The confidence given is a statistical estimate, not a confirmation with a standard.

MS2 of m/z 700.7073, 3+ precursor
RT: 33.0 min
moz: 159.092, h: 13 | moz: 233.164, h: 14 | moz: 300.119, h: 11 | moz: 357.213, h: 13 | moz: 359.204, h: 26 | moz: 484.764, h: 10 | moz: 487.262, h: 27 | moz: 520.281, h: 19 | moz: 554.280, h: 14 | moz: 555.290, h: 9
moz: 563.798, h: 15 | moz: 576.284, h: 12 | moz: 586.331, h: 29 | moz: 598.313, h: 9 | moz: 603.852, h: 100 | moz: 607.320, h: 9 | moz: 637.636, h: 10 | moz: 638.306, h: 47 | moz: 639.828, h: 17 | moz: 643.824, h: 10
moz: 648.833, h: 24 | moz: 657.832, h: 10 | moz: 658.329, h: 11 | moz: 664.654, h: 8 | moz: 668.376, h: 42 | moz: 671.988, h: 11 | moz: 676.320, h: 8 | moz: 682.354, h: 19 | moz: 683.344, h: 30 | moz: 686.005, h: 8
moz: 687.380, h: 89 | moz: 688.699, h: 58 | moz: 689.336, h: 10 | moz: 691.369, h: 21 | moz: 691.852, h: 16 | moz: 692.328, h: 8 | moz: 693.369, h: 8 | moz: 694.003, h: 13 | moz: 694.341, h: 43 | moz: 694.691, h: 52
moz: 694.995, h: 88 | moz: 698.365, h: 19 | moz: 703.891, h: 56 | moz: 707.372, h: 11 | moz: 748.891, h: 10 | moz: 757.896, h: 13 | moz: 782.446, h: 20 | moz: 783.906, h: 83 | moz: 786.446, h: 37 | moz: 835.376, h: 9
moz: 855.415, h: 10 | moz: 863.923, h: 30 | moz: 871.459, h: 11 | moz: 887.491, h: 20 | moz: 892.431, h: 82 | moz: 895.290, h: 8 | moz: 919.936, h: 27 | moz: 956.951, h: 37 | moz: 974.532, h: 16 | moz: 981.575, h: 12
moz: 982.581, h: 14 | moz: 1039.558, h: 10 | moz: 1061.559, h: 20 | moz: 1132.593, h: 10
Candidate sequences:
1. PLKNTEVWASSTVTVQPSR | very strong, 99%
Formula: C92H150N26O30; Precursor mass error: -0.5 ppm; Stretches of unproven order: P1-V7, P17-R19
Explained peaks: y(3) at 359.20; y(4) at 487.26; y(5) at 586.33; y(6) at 687.38; y(7) at 786.45; y(8) at 887.49; y(9) at 974.53; y(10) at 1061.56; y(11) at 1132.59; b(7) at 782.45; b(8)^2 at 484.76; b(9) at 1039.56; b(9)^2 at 520.28; b(10)^2 at 563.80; b(11)^2 at 607.32; b(12)^2 at 657.83; b(13)^2 at 707.37; b(14)^2 at 757.90; b(16)^2 at 871.46; b(10)-NH3^2 at 555.29; b(11)-H2O^2 at 598.31; b(12)-H2O^2 at 648.83; b(13)-H2O^2 at 698.37; b(14)-H2O^2 at 748.89; imm(W) at 159.09; b(12)^2 isotope at 658.33

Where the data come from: The sample: run type: standard. For these spectra the fragmentation method was HCD. Origin: chemical peptide synthesis.